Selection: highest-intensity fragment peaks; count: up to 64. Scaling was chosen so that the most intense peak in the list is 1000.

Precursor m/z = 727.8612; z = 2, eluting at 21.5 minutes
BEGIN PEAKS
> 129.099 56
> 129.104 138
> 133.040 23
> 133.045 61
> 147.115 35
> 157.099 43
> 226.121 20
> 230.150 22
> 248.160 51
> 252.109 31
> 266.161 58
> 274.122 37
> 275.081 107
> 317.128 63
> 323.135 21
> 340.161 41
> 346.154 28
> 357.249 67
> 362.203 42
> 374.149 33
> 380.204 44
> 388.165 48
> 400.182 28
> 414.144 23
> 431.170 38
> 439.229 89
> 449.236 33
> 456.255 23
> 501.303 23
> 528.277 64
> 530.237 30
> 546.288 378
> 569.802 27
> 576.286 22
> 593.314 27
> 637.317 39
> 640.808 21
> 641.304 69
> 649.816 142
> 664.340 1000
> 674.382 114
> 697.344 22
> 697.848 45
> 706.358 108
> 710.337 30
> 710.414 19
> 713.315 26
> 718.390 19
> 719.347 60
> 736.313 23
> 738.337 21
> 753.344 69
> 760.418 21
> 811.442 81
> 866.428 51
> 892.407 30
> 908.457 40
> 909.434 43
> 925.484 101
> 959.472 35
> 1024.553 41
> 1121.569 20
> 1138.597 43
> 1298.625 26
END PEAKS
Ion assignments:
147.115 y1
248.160 y2
362.203 y3
449.236 y4
546.288 y5
674.382 y6
811.442 y7
925.484 y8
1024.553 y9
1138.597 y10
569.802 y10²⁺
1298.625 y11
649.816 y11²⁺
157.099 b1
317.128 b2
431.170 b3
530.237 b4
909.434 b7
230.150 y2-H2O
528.277 y5-H2O
908.457 y8-NH3
1121.569 y10-NH3
640.808 y11-H2O²⁺
641.304 y11-NH3²⁺
414.144 b3-NH3
892.407 b7-NH3
129.104 a1
719.347 precursor-NH3²⁺
252.109 int. NH
266.161 int. HK
275.081 int. C[Carbamidomethyl]N
374.149 int. C[Carbamidomethyl]NV
380.204 int. NHK
400.182 int. PSNT
Putative peptide: [Carbamyl]-IC[Carbamidomethyl]NVNHKPSNTK (confidence 0.99)
Modified residues: carbamylation on the N-terminus and carbamidomethylation on C2 | Monoisotopic mass: 1453.7096 Da | Order not shown by the fragments: none

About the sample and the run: In terms of species, the sample is from Homo sapiens. Sample details: clinical group: histologically normal; time: fetal; material: gut; extract: basic reversed-phase peptide fractionation; method: basic reversed-phase fractionation, LTQ Orbitrap Elite; fraction: 20. Fragmentation used: HCD.